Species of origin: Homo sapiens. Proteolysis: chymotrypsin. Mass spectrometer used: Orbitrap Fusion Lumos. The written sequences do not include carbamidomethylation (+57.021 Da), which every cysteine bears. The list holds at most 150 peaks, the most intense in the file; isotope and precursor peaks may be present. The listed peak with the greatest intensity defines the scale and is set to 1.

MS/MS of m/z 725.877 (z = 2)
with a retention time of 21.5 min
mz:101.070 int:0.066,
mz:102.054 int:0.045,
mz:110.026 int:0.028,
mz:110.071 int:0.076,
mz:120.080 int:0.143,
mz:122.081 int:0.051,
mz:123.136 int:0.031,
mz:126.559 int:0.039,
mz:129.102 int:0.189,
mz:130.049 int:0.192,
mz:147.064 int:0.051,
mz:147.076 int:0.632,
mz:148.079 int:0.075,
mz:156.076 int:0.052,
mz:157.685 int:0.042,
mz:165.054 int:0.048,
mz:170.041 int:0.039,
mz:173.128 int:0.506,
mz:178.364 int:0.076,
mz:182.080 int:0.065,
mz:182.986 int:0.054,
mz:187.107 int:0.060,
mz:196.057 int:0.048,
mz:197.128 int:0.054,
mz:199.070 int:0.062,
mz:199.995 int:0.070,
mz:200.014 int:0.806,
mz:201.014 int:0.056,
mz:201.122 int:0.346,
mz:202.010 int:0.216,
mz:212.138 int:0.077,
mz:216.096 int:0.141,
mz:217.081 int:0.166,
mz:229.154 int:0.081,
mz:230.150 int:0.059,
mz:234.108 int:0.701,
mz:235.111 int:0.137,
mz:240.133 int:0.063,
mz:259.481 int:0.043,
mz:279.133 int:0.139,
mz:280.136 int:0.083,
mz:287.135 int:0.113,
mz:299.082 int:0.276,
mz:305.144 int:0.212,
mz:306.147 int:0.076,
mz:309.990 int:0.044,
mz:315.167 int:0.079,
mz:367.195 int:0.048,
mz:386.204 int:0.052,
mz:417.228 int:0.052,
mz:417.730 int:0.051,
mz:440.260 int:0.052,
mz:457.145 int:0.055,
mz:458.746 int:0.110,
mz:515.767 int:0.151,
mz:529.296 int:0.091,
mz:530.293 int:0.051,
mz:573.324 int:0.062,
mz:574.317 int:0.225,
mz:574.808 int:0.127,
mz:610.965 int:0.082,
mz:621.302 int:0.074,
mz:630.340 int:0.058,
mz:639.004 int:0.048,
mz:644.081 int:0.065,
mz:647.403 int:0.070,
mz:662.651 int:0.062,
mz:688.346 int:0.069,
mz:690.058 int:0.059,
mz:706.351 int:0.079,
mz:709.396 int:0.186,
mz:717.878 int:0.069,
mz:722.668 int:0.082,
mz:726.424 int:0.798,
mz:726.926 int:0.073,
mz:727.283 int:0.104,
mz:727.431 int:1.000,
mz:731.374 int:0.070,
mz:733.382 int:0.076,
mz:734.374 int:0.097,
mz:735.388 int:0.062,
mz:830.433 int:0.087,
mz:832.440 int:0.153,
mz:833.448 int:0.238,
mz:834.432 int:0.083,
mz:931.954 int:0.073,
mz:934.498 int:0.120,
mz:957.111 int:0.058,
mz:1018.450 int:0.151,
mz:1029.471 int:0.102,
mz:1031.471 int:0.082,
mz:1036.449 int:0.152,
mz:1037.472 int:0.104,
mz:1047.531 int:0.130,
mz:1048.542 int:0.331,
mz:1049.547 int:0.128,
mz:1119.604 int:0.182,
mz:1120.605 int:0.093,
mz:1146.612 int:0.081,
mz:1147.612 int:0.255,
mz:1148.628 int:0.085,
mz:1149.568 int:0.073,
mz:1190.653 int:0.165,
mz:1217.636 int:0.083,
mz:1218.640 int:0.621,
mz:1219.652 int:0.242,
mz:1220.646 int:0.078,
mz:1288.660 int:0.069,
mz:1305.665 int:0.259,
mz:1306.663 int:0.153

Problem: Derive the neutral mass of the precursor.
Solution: 1449.739 Da, calculated as (m/z − 1.00728) × 2.

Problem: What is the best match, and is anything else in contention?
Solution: RGFVCIVTNVASQ (confident)

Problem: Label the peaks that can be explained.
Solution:
| m/z | ion |
|---|---|
| 101.070 | immonium Q |
| 120.080 | immonium F |
| 130.049 | y1-NH3 |
| 147.076 | y1 |
| 148.079 | y1 isotope |
| 216.096 | y2-H2O |
| 217.081 | y2-NH3 |
| 234.108 | y2 |
| 235.111 | y2 isotope |
| 287.135 | y3-H2O |
| 305.144 | y3 |
| 306.147 | y3 isotope |
| 315.167 | int. VTN |
| 367.195 | b6++ |
| 386.204 | y4-H2O |
| 458.746 | b8-NH3++ |
| 515.767 | b9-NH3++ |
| 733.382 | b6 |
| 832.440 | b7 |
| 1047.531 | b9 |
| 1146.612 | b10 |
| 1217.636 | b11 |